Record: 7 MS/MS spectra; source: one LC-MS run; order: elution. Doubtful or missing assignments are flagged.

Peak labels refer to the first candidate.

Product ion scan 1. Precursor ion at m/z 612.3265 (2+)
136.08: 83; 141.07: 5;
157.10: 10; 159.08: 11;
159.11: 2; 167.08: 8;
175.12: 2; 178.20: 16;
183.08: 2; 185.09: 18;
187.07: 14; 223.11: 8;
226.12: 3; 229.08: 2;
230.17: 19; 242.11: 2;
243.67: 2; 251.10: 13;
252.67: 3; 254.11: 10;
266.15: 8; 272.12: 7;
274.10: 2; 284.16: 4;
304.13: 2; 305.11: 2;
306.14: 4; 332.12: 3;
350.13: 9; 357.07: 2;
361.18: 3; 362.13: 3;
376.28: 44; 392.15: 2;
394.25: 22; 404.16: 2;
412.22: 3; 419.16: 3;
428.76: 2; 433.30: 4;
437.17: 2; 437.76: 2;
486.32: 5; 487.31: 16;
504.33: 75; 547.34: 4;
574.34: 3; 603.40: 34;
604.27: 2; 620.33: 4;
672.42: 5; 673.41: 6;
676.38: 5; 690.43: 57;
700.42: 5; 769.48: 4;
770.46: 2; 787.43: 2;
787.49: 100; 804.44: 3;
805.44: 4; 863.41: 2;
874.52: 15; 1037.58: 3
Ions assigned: 787.49 -> y5, 136.08 -> immonium Y, 504.33 -> y2, 690.43 -> y4, 376.28 -> y1, 603.40 -> y3, 394.25 -> y5^2, 230.17 -> tag ion, 185.09 -> int(SP), 487.31 -> y2-17, 874.52 -> y6, 187.07 -> b2, 251.10 -> int(YS), 159.08 -> a2, 254.11 -> int(SPS-18), 157.10 -> int(SP-28), 350.13 -> b3, 223.11 -> int(YS-28), 167.08 -> int(SP-18), 266.15 -> int(PSV-18), 272.12 -> int(SPS), 673.41 -> y4-17, 486.32 -> y2-18, 672.42 -> y4-18, 769.48 -> y5-18, 284.16 -> int(PSV), 419.16 -> b4-18, 332.12 -> b3-18, 412.22 -> int(PSVQ), 1037.58 -> y7, 437.17 -> b4, 770.46 -> y5-17, 437.76 -> y6^2, 428.76 -> y6-18^2
Candidate: GEYSPSVQK(tmt) [0.99]
Backbone bonds with an ion: 7 of 8

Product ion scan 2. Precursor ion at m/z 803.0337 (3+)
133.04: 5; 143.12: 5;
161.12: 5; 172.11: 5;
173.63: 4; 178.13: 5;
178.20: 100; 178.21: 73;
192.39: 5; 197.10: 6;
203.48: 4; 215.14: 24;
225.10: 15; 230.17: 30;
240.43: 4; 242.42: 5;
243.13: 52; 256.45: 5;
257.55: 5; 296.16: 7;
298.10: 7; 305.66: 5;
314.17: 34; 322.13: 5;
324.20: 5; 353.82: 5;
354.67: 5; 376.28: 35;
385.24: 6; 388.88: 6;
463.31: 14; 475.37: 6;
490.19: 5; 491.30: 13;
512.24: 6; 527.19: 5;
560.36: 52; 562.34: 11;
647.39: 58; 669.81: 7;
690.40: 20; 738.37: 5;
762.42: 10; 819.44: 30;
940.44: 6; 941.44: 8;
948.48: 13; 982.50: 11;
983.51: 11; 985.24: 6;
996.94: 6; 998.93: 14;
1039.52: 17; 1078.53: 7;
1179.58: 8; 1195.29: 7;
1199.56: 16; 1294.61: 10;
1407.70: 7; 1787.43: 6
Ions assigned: 647.39 -> y4, 560.36 -> y3, 243.13 -> b2, 376.28 -> y1, 314.17 -> b3, 230.17 -> tag ion, 819.44 -> y6, 215.14 -> a2, 1039.52 -> y8, 1199.56 -> y9, 225.10 -> int(SH), 463.31 -> y2, 983.51 -> y7 isotope, 982.50 -> y7, 762.42 -> y5, 298.10 -> int(HC(cam)), 296.16 -> b3-18, 940.44 -> b9, 197.10 -> int(SH-28), 324.20 -> y4^2, 133.04 -> immonium C(cam)
Candidate: LEAVSHTSDMHC(cam)GYGDSPSK(tmt) [0.99]
Backbone bonds with an ion: 12 of 19

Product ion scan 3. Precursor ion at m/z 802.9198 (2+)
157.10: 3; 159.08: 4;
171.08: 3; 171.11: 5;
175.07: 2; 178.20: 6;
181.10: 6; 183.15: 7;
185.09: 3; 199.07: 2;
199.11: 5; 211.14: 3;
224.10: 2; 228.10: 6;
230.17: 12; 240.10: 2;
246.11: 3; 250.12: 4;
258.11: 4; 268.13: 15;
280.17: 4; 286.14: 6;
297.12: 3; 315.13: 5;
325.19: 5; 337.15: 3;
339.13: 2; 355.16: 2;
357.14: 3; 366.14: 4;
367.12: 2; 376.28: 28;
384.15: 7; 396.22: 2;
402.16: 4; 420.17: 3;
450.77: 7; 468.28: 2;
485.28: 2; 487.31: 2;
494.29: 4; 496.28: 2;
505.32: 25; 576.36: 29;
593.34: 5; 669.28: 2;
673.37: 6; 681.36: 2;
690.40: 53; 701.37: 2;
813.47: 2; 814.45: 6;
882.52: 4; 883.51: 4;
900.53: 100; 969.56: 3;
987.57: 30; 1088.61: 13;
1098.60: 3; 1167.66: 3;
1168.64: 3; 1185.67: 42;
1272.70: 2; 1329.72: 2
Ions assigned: 900.53 -> y6, 690.40 -> y4, 1185.67 -> y9, 987.57 -> y7, 576.36 -> y3, 376.28 -> y1, 505.32 -> y2, 268.13 -> int(SPT-18), 1088.61 -> y8, 230.17 -> tag ion, 183.15 -> int(PI-28), 181.10 -> int(PT-18), 228.10 -> int(STG-18), 286.14 -> int(SPT), 673.37 -> y4-17, 593.34 -> y9^2, 325.19 -> int(PIN), 315.13 -> b4-18, 171.11 -> int(PT-28), 199.11 -> int(PT), 258.11 -> b3-18, 159.08 -> int(TG), 882.52 -> y6-18, 883.51 -> y6-17, 494.29 -> y7^2, 402.16 -> b5-18, 185.09 -> int(SP), 211.14 -> int(PI), 157.10 -> int(SP-28), 969.56 -> y7-18, 246.11 -> int(STG), 1167.66 -> y9-18, 1168.64 -> y9-17, 420.17 -> b5, 396.22 -> int(PINA), 1272.70 -> y10, 496.28 -> int(PTSPI), 485.28 -> y7-18^2, 487.31 -> y2-18, 175.07 -> b2, 1329.72 -> y11
Candidate: SSTGSPTSPINAEK(tmt) [0.99]
Backbone bonds with an ion: 11 of 13

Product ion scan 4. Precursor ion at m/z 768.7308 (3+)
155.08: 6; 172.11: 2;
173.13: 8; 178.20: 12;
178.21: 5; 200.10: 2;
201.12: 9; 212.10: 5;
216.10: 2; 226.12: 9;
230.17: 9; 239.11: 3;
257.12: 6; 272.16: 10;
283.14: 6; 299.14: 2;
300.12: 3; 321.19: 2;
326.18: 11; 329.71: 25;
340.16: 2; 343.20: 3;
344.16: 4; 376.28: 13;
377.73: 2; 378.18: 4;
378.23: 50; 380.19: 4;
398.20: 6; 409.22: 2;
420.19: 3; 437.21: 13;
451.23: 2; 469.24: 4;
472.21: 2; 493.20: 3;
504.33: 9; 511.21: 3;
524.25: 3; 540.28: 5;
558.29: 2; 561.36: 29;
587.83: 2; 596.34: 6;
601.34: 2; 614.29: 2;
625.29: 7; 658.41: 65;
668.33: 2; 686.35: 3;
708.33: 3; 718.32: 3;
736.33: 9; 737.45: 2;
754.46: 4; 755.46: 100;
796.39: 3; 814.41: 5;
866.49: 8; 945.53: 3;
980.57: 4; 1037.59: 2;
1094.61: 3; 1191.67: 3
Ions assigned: 755.46 -> y5, 658.41 -> y4, 378.23 -> y5^2, 561.36 -> y3, 329.71 -> y4^2, 437.21 -> int(PGGPQ), 376.28 -> y1, 272.16 -> b3, 230.17 -> tag ion, 201.12 -> b2, 504.33 -> y2, 226.12 -> int(QP), 866.49 -> y6-17, 173.13 -> a2, 257.12 -> int(QQ), 596.34 -> y10^2, 155.08 -> int(PG), 283.14 -> int(GPQ), 540.28 -> b7-18, 814.41 -> b9, 212.10 -> int(PGG), 469.24 -> b6-18, 344.16 -> int(SGAQ), 380.19 -> int(GPQP), 980.57 -> y7, 300.12 -> int(PDS), 1094.61 -> y9, 686.35 -> b8, 511.21 -> int(PDSPGG), 343.20 -> b4, 1191.67 -> y10, 796.39 -> b9-18, 558.29 -> b7, 587.83 -> y10-17^2, 172.11 -> int(AQ-28), 340.16 -> int(GGPQ), 321.19 -> y4-17^2, 668.33 -> b8-18, 200.10 -> int(AQ), 1037.59 -> y8, 216.10 -> int(ASG), 299.14 -> int(SPGG)
Candidate: SLAASGAQQPDSPGGPQPPGQK(tmt) [0.99]
Backbone bonds with an ion: 15 of 21

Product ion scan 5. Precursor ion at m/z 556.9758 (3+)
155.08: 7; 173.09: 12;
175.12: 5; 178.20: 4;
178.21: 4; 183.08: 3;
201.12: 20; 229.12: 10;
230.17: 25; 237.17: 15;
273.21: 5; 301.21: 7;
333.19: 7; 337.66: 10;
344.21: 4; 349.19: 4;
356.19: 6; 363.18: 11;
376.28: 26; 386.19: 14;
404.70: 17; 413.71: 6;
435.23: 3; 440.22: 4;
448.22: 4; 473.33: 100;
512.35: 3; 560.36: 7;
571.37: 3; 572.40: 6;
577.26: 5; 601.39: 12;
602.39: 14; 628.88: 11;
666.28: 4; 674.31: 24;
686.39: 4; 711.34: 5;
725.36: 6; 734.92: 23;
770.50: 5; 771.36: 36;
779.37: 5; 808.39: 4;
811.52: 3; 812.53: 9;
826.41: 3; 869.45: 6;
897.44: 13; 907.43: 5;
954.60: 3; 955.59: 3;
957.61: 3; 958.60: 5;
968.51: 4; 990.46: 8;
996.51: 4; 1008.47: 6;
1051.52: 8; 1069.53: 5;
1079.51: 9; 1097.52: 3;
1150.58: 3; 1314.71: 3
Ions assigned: 473.33 -> y2, 376.28 -> y1, 230.17 -> tag ion, 734.92 -> y11^2, 237.17 -> y2^2, 173.09 -> a2, 628.88 -> y9^2, 1079.51 -> b10-18, 572.40 -> y3, 725.36 -> int(PDDRLQ), 1008.47 -> b9-18, 907.43 -> b8-18, 779.37 -> b7-18, 1069.53 -> a10, 686.39 -> y10^2, 666.28 -> b6-18, 183.08 -> b2-18, 1097.52 -> b10, 571.37 -> y8^2
Candidate: EAPDDRLQTAVPK(tmt) [0.99]
Backbone bonds with an ion: 7 of 12

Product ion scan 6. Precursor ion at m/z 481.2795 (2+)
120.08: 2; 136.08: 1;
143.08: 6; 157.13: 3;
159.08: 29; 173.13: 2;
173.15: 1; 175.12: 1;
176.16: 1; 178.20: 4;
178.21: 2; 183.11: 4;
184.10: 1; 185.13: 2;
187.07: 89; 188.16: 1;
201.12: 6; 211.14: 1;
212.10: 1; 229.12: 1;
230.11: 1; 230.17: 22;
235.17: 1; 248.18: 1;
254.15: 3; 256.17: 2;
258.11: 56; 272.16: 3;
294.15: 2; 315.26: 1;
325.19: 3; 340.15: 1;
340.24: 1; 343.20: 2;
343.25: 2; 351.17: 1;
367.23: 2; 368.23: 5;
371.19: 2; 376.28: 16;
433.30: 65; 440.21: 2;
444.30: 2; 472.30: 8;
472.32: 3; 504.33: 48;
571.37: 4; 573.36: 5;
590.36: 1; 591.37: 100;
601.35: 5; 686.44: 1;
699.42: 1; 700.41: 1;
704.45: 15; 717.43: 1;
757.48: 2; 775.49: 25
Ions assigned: 591.37 -> y3, 187.07 -> b2, 258.11 -> b3, 159.08 -> a2, 775.49 -> y5, 230.17 -> tag ion, 376.28 -> y1, 704.45 -> y4, 573.36 -> y3-18, 157.13 -> int(AI-28), 371.19 -> b4, 343.20 -> a4, 757.48 -> y5-18, 185.13 -> int(AI), 686.44 -> y4-18, 230.11 -> a3
Candidate: ADAIQSK(tmt) [0.65]; or ADAISQK(tmt) [0.15]; or other [0.20]

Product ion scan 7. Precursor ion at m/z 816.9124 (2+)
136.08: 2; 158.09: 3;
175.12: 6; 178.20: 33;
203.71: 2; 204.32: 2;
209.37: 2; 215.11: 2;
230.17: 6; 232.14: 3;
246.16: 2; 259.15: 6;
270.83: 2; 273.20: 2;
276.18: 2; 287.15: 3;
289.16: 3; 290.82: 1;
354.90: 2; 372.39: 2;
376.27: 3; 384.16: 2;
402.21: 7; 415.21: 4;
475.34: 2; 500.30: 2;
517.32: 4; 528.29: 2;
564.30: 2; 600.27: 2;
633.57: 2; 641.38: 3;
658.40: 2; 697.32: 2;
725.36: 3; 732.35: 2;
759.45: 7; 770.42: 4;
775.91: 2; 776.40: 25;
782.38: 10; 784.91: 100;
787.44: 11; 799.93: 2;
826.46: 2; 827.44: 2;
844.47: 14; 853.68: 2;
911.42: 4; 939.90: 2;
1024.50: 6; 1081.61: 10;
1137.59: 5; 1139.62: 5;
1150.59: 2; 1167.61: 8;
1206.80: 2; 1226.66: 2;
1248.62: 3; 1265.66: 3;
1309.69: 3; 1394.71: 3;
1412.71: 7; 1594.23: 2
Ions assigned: 784.91 -> precursor-64^2, 844.47 -> b7, 787.44 -> b6, 782.38 -> y8-64, 1167.61 -> b10, 1412.71 -> y13-64, 402.21 -> y4-64, 759.45 -> a6, 175.12 -> y1, 1024.50 -> y10-64, 1137.59 -> y11-64, 1139.62 -> a10, 415.21 -> b3-17, 770.42 -> b6-17, 911.42 -> y9-64, 287.15 -> b2-17, 1394.71 -> b13-64, 641.38 -> b5-17, 232.14 -> y2, 158.09 -> y1-17, 725.36 -> y7-64, 827.44 -> b7-17, 276.18 -> a2, 1150.59 -> b10-17, 658.40 -> b5, 215.11 -> y2-17, 528.29 -> b4-17, 826.46 -> b7-18
Candidate: RFQILEGPPESM(ox)GR [0.90]
Backbone bonds with an ion: 6 of 13

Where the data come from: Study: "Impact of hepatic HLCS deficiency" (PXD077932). Source organism: Mus musculus. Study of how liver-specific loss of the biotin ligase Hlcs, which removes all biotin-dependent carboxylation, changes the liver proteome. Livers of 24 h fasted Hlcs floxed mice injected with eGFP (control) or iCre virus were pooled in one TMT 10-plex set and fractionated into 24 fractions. Recorded for this sample: run type: fraction series; material: liver; genotype: Hlcs floxed; time: 24 h fasted; tmt mix: eGFP-injected control and iCre-injected Hlcs liver knockout; fraction: 8. The peptides come from proteins digested with trypsin. Spectra were recorded on Orbitrap Fusion Lumos using HCD fragmentation.